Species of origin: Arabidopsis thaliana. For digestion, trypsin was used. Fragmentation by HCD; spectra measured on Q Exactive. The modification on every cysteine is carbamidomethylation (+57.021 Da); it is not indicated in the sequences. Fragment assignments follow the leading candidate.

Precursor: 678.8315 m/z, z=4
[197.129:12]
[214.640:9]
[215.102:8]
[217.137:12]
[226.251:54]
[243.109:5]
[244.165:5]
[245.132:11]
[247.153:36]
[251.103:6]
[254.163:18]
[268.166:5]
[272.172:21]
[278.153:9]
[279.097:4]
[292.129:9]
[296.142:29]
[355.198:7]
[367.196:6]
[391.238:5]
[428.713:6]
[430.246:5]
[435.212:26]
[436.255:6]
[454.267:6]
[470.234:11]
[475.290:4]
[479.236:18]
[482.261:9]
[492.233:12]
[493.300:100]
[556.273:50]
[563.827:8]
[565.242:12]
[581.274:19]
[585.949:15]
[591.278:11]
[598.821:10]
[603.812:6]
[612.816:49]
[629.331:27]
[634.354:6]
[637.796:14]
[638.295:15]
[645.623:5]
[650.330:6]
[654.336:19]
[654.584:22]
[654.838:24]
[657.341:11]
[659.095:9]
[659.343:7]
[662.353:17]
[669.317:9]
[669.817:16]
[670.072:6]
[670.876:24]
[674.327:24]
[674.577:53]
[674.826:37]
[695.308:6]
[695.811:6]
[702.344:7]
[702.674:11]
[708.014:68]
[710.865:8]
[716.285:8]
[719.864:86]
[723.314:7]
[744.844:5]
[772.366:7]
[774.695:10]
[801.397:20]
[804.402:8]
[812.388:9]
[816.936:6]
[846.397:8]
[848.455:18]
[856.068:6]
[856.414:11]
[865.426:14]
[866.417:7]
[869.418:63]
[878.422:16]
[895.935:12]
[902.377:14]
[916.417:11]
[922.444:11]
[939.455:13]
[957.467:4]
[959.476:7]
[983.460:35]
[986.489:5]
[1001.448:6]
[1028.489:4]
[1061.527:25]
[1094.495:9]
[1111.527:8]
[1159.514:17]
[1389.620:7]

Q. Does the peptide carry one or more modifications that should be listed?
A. Yes, it has phosphorylation on T4.

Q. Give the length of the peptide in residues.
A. Its length is 23 residues.

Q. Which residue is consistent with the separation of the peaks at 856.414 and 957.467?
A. Subtraction gives 101.053, which matches the residue mass of threonine (T) (101.048).

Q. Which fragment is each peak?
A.
m/z 278.153: y2 +MK
m/z 391.238: y3 +L
m/z 657.341: y5 +HE
m/z 772.366: y6 +D
m/z 869.418: y7 +P
m/z 435.212: y7^2+
m/z 983.460: y8 +N
m/z 492.233: y8^2+
m/z 637.796: y10^2+ +YQ
m/z 1389.620: y11 +D
m/z 695.308: y11^2+
m/z 744.844: y12^2+ +V
m/z 878.422: y15^2+ +PGI
m/z 585.949: y15^3+
m/z 1061.527: y19^2+
m/z 708.014: y19^3+
m/z 254.163: b2 +RP
m/z 591.278: b4 +RT[Phospho]
m/z 296.142: b4^2+
m/z 856.414: b7 +PPA
m/z 428.713: b7^2+
m/z 957.467: b8 +T
m/z 479.236: b8^2+
m/z 556.273: b10^2+ +PG
m/z 612.816: b11^2+ +I
m/z 662.353: b12^2+ +V
m/z 719.864: b13^2+ +D
m/z 801.397: b14^2+ +Y
m/z 865.426: b15^2+ +Q
m/z 922.444: b16^2+ +N
m/z 1028.489: b18^2+ +PD
m/z 774.695: b20^3+ +HE
m/z 812.388: b21^3+ +L
m/z 856.068: b22^3+ +M
m/z 493.300: b4-98
m/z 247.153: b4-98^2+
m/z 939.455: b8-18
m/z 430.246: b8-98^2+
m/z 470.234: b8-18^2+
m/z 563.827: b11-98^2+
m/z 603.812: b11-18^2+
m/z 670.876: b13-98^2+
m/z 710.865: b13-18^2+
m/z 654.336: prec-98^4+
m/z 674.327: prec-18^4+
m/z 674.577: prec-17^4+
m/z 215.102: int VD
m/z 217.137: int LM-28
m/z 243.109: int QN
m/z 245.132: int LM
m/z 251.103: int DY-28
m/z 268.166: int PGI
m/z 279.097: int DY
m/z 292.129: int YQ
m/z 367.196: int PPAT
m/z 482.261: int PGIVD
m/z 723.314: int PDHELM
m/z 638.295: y10^2+ 13C
m/z 654.584: prec-98^4+ 13C
m/z 654.838: prec-98^4+ 13C2
m/z 674.826: prec-17^4+ 13C
m/z 695.811: y11^2+ 13C

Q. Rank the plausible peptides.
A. RPRT[Phospho]PPATPGIVDYQNPDHELMK, probability 0.99